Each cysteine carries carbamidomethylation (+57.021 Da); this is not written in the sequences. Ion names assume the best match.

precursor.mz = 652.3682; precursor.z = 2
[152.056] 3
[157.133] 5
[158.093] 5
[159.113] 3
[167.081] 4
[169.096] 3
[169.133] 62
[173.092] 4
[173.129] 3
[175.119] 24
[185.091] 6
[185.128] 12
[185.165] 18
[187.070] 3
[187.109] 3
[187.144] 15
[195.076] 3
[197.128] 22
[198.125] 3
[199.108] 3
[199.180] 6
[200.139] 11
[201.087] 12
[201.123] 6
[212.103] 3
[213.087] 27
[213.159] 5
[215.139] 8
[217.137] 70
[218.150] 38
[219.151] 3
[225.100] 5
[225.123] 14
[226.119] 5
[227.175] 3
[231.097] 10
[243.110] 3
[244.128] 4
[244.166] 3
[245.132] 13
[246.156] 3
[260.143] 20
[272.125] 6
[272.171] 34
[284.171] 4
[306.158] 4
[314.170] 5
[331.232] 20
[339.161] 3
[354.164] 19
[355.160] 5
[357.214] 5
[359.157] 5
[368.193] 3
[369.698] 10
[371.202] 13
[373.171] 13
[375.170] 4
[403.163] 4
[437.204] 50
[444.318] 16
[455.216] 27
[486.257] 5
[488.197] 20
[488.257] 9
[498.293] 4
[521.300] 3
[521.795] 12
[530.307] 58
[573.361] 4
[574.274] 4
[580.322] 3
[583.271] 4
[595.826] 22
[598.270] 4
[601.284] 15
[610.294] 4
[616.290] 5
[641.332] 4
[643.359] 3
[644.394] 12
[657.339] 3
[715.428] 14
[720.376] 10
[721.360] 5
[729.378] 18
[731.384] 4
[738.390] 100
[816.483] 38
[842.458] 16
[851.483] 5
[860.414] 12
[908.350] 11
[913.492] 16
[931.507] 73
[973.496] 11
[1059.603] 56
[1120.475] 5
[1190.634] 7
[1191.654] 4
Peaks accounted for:
  218.150 y2 +AK
  331.232 y3 +L
  444.318 y4 +I
  573.361 y5 +E
  644.394 y6 +A
  715.428 y7 +A
  816.483 y8 +T
  931.507 y9 +D
  1059.603 y10 +K
  530.307 y10^2+
  1190.634 y11 +M
  595.826 y11^2+
  245.132 b2 +IM
  488.257 b4 +KD
  731.384 b7 +TAA
  860.414 b8 +E
  973.496 b9 +I
  200.139 y2-H2O
  201.123 y2-NH3
  913.492 y9-H2O
  521.300 y10-H2O^2+
  521.795 y10-NH3^2+
  217.137 a2
  643.359 parent-H2O^2+
  226.119 internal-TAA-H2O
  244.128 internal-TAA
  272.125 internal-AAE
  314.170 internal-AEI
  359.157 internal-DTAA
  373.171 internal-TAAE
  375.170 internal-MKD
Top hit: IMKDTAAEILAK
Certainty: almost certain, 99%
Chemical formula: C57H102N14O18S
Calculated monoisotopic mass: 1302.7217 Da
Error: +0.1 ppm
Matched intensity: 43%
Neutral mass: 1302.722 Da

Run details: The study's record names Alteromonas macleodii and Ruegeria pomeroyi DSS-3. The sample: strain: DSS-3; material: cells; medium: acetate. The protein sample was treated with trypsin for digestion. MS/MS acquired on Orbitrap Fusion.